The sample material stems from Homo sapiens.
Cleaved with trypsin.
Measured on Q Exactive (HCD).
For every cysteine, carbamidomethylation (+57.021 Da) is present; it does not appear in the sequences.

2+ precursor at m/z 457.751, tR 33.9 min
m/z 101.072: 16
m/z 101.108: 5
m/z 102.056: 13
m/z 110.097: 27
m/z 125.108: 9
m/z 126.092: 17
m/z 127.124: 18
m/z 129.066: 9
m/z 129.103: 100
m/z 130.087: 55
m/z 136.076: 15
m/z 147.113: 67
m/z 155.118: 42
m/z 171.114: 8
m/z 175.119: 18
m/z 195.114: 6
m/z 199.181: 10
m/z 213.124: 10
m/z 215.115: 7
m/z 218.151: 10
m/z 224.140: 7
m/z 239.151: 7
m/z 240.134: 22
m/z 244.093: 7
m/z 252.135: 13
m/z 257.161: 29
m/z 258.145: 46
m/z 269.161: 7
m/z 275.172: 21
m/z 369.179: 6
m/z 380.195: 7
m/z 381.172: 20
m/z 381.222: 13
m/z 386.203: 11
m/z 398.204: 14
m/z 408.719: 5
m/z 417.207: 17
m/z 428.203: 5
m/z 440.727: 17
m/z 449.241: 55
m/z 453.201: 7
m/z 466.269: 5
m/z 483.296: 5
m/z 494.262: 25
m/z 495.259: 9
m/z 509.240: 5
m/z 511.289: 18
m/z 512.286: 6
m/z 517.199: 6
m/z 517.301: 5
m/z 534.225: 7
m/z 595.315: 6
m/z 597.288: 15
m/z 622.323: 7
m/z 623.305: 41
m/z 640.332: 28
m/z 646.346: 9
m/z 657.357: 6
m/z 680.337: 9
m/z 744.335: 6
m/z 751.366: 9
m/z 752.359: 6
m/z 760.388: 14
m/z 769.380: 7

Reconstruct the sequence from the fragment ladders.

The precursor has m/z 457.751 and charge 2+, which gives a neutral mass of 913.487 Da.

From the C-terminus, the y series, with water plus one proton (19.018) as its origin:
y1 147.113: +128.095 = K
y2 275.172: +128.059 = Q
y4 517.301: +242.129 = a gap that could be E + L/I, or K + N
y5 646.346: +129.045 = E
y6 760.388: +114.042 = N
Step from the final y ion to the whole peptide (MH+): 154.11 = K with the terminal +26.02

b fragments, read from the N-terminus, starting with one proton (1.007):
b1 155.118: +154.111 = K with the terminal +26.02
b2 269.161: +114.043 = N
b3 398.204: +129.043 = E
b4 511.289: +113.085 = L/I
b5 640.332: +129.043 = E
Remaining mass between the last b ion and MH+ - H2O: 256.15 = a gap that could be K + Q

So the match is (+26)-KNELEQK, and its mass works out to 913.487 Da. The steps do not tell L from I, so the letters chosen there are not shown by the ladders.

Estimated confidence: 90%
Fragment ions:
129.103,y1-H2O
147.113,y1
130.087,y1-NH3
449.241,p-NH3^2+
258.145,y2-NH3
155.118,b1
623.305,b5-NH3
257.161,y2-H2O
640.332,b5
494.262,b4-NH3
275.172,y2
127.124,a1
511.289,b4
101.072,Imm-Q
760.388,y6
398.204,b3
102.056,Imm-E
252.135,b2-NH3
386.203,y3-H2O
646.346,y5
751.366,b6-NH3
269.161,b2
380.195,b3-H2O
244.093,NE internal
622.323,b5-H2O
517.301,y4
483.296,a4
101.108,Imm-K